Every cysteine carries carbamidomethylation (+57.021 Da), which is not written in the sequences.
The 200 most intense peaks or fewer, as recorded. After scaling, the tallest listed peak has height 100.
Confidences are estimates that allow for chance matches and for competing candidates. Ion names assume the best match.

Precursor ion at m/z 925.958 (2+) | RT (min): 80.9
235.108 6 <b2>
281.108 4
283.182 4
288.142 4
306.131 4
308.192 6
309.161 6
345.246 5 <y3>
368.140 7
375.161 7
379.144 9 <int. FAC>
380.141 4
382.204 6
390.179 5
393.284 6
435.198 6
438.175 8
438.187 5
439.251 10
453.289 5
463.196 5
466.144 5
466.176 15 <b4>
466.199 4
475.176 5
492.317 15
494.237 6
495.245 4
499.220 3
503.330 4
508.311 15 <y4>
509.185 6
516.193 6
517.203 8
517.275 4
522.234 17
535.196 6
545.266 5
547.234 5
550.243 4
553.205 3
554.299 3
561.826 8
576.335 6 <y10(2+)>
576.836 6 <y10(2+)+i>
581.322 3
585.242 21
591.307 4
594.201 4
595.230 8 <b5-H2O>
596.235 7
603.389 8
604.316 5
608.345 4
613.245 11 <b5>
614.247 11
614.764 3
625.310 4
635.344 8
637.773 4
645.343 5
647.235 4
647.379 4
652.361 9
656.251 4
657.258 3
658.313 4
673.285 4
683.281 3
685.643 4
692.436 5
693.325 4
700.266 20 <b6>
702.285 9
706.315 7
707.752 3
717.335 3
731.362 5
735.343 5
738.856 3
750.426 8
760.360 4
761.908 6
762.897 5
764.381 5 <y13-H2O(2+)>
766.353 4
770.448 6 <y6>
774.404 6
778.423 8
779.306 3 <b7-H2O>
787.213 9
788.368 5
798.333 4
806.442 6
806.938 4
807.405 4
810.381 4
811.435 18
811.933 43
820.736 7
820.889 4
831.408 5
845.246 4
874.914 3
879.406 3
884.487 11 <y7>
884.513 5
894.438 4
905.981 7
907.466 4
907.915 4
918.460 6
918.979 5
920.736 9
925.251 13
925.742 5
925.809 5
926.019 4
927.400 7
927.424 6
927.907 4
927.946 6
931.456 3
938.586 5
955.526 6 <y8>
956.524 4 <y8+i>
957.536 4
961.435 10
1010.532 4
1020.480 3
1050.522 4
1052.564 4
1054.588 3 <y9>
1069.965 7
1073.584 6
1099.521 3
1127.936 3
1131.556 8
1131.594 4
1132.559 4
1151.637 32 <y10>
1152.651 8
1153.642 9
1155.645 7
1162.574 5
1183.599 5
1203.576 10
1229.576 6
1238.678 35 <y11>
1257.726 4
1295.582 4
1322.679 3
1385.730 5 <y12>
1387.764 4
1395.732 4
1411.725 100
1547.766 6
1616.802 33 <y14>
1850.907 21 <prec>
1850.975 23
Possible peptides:
1) SFACFSPVANYVYVVK (very high)
Calculated mass: 1849.9073 Da | Intensity explained: 22% | Bonds covered: 10 of 15

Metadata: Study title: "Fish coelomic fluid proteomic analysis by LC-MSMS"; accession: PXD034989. Digestion of the proteins employed trypsin. Data acquired on timsTOF Pro.